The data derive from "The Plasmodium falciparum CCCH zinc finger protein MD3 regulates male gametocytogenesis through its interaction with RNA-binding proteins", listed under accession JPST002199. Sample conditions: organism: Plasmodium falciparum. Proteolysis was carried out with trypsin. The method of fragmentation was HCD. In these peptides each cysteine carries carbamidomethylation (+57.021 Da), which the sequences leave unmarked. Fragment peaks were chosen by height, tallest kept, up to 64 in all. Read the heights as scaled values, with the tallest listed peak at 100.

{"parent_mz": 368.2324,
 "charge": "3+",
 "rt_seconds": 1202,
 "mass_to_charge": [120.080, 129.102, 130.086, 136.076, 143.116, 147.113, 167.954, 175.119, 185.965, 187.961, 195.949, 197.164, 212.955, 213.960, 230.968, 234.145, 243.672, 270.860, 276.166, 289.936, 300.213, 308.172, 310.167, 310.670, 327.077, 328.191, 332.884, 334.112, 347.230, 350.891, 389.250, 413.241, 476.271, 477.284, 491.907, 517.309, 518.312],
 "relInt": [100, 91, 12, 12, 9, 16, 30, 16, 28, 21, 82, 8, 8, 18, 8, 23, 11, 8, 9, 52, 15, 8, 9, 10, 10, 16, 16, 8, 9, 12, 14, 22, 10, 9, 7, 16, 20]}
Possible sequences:
#1 KKGSIIEISK	confident, 99%
Mods: none
Calculated monoisotopic mass: 1101.6758 Da
Precursor neutral mass: 1101.675 Da
Residues the ladder does not order: G3-I6
Identified fragments: 147.11 [y1]; 234.15 [y2]; 347.23 [y3]; 476.27 [y4]; 129.10 [b2 2+]; 130.09 [y1-NH3]